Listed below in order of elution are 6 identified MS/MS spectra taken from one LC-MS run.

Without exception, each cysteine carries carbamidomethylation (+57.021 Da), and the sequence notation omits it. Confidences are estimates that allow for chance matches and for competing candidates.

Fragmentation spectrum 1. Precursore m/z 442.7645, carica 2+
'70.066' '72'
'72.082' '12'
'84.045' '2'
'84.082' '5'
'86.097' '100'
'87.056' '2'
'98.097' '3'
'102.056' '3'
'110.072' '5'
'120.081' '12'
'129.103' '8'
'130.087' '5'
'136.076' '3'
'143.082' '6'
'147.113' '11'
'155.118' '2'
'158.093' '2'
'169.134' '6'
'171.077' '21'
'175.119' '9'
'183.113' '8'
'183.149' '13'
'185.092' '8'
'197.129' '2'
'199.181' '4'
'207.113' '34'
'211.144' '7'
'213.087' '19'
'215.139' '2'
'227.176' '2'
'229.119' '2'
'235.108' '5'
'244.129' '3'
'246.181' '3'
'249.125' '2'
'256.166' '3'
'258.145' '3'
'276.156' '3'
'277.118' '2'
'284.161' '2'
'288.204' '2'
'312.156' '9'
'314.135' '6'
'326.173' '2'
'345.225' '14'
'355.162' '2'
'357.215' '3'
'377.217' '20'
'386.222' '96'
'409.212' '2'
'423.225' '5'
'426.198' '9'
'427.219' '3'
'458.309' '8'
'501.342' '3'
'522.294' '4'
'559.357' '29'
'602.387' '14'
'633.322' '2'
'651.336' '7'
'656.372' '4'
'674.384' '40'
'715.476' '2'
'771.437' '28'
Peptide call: LPDTLGLR [99%]
Mass error: +2.0 ppm
Fragment assignments: 70.07 = imm. P, 86.10 = imm. L/I, 158.09 = y1-NH3+, 175.12 = y1+, 183.15 = a2+, 185.09 = internal PD-CO, 197.13 = internal TL-H2O, 211.14 = b2+, 213.09 = internal PD, 215.14 = internal TL, 288.20 = y2+, 314.14 = internal PDT, 326.17 = b3+, 345.23 = y3+, 377.22 = y7-H2O++, 386.22 = y7++, 409.21 = b4-H2O+, 427.22 = b4+, 458.31 = y4+, 522.29 = b5-H2O+, 559.36 = y5+, 656.37 = y6-H2O+, 674.38 = y6+, 771.44 = y7+

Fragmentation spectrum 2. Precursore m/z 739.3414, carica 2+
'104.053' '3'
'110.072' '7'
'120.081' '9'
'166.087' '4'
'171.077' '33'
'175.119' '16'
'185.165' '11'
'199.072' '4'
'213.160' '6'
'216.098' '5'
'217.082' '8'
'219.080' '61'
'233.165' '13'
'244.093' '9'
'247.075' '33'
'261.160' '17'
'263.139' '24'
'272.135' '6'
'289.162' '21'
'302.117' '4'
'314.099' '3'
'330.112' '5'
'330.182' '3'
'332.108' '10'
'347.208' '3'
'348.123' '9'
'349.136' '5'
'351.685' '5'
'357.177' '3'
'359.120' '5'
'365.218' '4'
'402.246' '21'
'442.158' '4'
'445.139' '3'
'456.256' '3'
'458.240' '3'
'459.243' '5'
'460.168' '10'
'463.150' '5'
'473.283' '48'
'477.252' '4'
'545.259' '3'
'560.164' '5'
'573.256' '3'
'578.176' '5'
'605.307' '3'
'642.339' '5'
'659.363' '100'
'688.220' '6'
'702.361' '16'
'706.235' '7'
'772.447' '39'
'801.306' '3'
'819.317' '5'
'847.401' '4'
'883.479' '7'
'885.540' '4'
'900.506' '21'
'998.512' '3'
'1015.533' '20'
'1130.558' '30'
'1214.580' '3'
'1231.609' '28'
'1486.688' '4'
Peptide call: DMTDDQIWALNR [99%]
Mass error: +1.0 ppm
Fragment assignments: 104.05 = imm. M, 175.12 = y1+, 199.07 = internal TD-H2O, 216.10 = internal DQ-CO, 217.08 = internal TD, 219.08 = a2+, 244.09 = internal DQ, 247.08 = b2+, 272.14 = y2-NH3+, 289.16 = y2+, 314.10 = internal TDD-H2O, 330.11 = b3-H2O+, 332.11 = internal TDD, 348.12 = b3+, 357.18 = internal DQI, 359.12 = internal DDQ, 402.25 = y3+, 445.14 = b4-H2O+, 456.26 = y4-NH3+, 460.17 = internal TDDQ, 463.15 = b4+, 473.28 = y4+, 560.16 = b5-H2O+, 578.18 = b5+, 642.34 = y5-NH3+, 659.36 = y5+, 688.22 = b6-H2O+, 706.24 = b6+, 772.45 = y6+, 801.31 = b7-H2O+, 819.32 = b7+, 883.48 = y7-NH3+, 900.51 = y7+, 998.51 = y8-NH3+, 1015.53 = y8+, 1130.56 = y9+, 1214.58 = y10-NH3+, 1231.61 = y10+

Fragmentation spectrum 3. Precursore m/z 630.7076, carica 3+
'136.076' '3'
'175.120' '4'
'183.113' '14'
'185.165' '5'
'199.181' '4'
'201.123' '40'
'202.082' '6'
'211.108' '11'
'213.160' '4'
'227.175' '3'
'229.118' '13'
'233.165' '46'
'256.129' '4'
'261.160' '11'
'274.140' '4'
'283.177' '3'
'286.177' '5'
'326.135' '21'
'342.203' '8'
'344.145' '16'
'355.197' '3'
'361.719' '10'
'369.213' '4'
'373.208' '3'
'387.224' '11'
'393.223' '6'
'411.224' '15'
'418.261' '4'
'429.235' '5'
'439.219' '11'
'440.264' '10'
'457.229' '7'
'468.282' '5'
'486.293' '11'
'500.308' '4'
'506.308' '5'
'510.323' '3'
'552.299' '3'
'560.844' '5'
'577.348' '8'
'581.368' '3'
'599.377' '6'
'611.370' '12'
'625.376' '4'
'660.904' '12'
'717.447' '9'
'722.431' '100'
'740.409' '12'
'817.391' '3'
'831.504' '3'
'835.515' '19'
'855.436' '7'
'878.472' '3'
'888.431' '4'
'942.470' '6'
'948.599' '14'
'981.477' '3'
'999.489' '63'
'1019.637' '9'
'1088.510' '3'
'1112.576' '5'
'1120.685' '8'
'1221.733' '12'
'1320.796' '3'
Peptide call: EVDIIVTTALIPGKPAPR [99%]
Mass error: +1.3 ppm
Fragment assignments: 175.12 = y1+, 185.17 = internal IV-CO, 199.18 = internal II-CO, 201.12 = a2+, 211.11 = b2-H2O+, 213.16 = internal IV, 227.18 = internal II, 229.12 = b2+, 256.13 = internal TTA-H2O, 274.14 = internal TTA, 283.18 = internal PGK, 286.18 = internal TAL, 326.14 = b3-H2O+, 342.20 = internal DII, 344.15 = b3+, 361.72 = y7++, 373.21 = internal VTTA, 387.22 = internal TTAL, 418.26 = y8++, 429.24 = a4+, 439.22 = b4-H2O+, 440.26 = y4+, 457.23 = b4+, 510.32 = y10++, 552.30 = b5-H2O+, 560.84 = y11++, 611.37 = y12++, 625.38 = y6+, 660.90 = y13++, 717.45 = y14++, 722.43 = y7+, 831.50 = y16++, 835.52 = y8+, 948.60 = y9+, 1019.64 = y10+, 1120.69 = y11+, 1221.73 = y12+, 1320.80 = y13+

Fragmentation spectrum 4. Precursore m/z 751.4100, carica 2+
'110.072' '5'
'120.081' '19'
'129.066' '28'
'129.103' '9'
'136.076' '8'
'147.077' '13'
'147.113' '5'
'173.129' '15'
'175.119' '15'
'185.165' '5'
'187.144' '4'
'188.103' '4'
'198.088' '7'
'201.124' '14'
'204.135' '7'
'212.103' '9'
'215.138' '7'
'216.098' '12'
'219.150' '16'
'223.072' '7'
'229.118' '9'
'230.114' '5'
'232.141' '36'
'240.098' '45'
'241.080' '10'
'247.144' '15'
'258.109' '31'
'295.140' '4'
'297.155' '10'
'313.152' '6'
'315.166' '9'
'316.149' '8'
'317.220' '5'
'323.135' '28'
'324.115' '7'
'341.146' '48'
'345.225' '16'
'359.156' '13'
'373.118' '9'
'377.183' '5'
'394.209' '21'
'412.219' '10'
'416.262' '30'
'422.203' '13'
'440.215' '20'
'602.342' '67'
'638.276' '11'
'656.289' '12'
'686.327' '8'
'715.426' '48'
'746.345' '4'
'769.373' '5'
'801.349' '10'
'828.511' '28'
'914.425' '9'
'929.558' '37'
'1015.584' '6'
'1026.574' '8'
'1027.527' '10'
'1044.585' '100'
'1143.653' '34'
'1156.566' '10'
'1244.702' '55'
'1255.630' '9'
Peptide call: EQTVDTLIWAIGR [90%]
Mass error: +7.9 ppm
Fragment assignments: 173.13 = internal TV-CO, 175.12 = y1+, 187.14 = internal TL-CO, 201.12 = internal TV, 215.14 = internal TL, 230.11 = a2+, 232.14 = y2+, 240.10 = b2-H2O+, 241.08 = b2-NH3+, 258.11 = b2+, 316.15 = internal TVD, 341.15 = b3-H2O+, 345.23 = y3+, 359.16 = b3+, 416.26 = y4+, 440.22 = b4-H2O+, 602.34 = y5+, 656.29 = b6-H2O+, 715.43 = y6+, 769.37 = b7-H2O+, 828.51 = y7+, 929.56 = y8+, 1026.57 = y9-H2O+, 1044.59 = y9+, 1143.65 = y10+, 1244.70 = y11+

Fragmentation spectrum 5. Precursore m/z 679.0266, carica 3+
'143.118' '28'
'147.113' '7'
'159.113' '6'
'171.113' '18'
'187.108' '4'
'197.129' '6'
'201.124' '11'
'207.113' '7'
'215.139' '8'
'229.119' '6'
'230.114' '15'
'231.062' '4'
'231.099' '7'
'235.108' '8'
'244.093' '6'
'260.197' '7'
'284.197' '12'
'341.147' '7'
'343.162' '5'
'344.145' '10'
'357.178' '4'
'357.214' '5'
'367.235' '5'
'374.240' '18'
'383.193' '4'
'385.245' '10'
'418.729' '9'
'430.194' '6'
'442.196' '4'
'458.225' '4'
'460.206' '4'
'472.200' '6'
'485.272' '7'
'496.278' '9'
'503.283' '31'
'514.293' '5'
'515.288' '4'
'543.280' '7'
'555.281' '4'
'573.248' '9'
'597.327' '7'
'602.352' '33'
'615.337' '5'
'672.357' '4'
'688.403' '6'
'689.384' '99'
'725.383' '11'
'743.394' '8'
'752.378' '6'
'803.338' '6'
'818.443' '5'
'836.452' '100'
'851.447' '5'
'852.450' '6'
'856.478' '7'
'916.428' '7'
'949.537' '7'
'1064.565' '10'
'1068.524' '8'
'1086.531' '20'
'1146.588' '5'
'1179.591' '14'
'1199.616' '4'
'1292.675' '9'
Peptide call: GLLTETQLDDIFSVENLK [99%]
Mass error: +2.9 ppm
Fragment assignments: 143.12 = a2+, 147.11 = y1+, 159.11 = internal SV-CO, 171.11 = b2+, 187.11 = internal SV, 197.13 = internal LT-H2O, 201.12 = internal LD-CO, 207.11 = internal FS-CO, 215.14 = internal LT, 229.12 = internal LD, 230.11 = internal TQ, 231.06 = internal DD, 231.10 = internal TE, 235.11 = internal FS, 244.09 = internal EN, 260.20 = y2+, 284.20 = b3+, 343.16 = internal VEN, 344.15 = internal LDD, 357.18 = internal QLD, 357.21 = y3-NH3+, 367.24 = b4-H2O+, 374.24 = y3+, 385.25 = b4+, 418.73 = y7++, 430.19 = internal SVEN, 458.23 = internal TQLD, 460.21 = internal TETQ, 472.20 = internal QLDD, 485.27 = y4-H2O+, 496.28 = b5-H2O+, 503.28 = y4+, 514.29 = b5+, 515.29 = b5+ 13C, 597.33 = b6-H2O+, 602.35 = y5+, 615.34 = b6+, 672.36 = y6-NH3+, 689.38 = y6+, 725.38 = b7-H2O+, 743.39 = b7+, 818.44 = y7-H2O+, 836.45 = y7+, 856.48 = b8+, 949.54 = y8+, 1064.57 = y9+, 1068.52 = b10-H2O+, 1086.53 = b10+, 1179.59 = y10+, 1199.62 = b11+, 1292.68 = y11+

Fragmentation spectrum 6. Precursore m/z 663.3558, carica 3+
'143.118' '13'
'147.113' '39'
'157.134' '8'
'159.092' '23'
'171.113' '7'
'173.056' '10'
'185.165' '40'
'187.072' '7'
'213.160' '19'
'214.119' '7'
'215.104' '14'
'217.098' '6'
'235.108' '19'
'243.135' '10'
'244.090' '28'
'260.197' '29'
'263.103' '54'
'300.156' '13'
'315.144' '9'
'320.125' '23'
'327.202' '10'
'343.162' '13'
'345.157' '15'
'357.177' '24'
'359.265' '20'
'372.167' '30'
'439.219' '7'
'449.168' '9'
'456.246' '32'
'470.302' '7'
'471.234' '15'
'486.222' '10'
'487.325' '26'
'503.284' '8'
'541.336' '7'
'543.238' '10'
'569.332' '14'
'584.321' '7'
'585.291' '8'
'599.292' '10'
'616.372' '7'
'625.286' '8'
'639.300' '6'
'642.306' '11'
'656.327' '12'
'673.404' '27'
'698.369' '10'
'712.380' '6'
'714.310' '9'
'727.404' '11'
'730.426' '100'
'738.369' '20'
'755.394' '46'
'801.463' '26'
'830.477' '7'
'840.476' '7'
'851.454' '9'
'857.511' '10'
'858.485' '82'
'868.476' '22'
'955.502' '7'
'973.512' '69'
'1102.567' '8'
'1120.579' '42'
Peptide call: IVNELEGIFDGAGWQVIK [99%]
Mass error: +2.1 ppm
Fragment assignments: 143.12 = internal GI-CO, 147.11 = y1+, 159.09 = imm. W, 171.11 = internal GI, 173.06 = internal DG, 185.17 = a2+, 187.07 = internal EG, 213.16 = b2+, 214.12 = internal VN, 235.11 = internal FD-CO, 243.14 = internal EL, 244.09 = internal NE, 260.20 = y2+, 263.10 = internal FD, 300.16 = internal LEG, 315.14 = internal WQ, 320.13 = internal FDG, 327.20 = b3+, 343.16 = internal VNE, 357.18 = internal NEL, 359.27 = y3+, 372.17 = internal GWQ, 439.22 = b4-NH3+, 456.25 = b4+, 470.30 = y4-NH3+, 471.23 = internal GWQV, 486.22 = internal NELE, 487.33 = y4+, 541.34 = a5+, 569.33 = b5+, 673.40 = y5+, 698.37 = b6+, 727.40 = a7+, 730.43 = y6+, 738.37 = b7-NH3+, 755.39 = b7+, 801.46 = y7+, 840.48 = a8+, 851.45 = b8-NH3+, 858.49 = y8+, 868.48 = b8+, 955.50 = y9-H2O+, 973.51 = y9+, 1102.57 = y10-H2O+, 1120.58 = y10+

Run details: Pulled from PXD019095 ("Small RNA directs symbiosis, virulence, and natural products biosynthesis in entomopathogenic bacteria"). Source species: Photorhabdus laumondii. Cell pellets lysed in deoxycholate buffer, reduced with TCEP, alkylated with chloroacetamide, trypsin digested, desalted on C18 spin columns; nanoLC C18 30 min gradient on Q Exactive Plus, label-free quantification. For digestion, trypsin was used.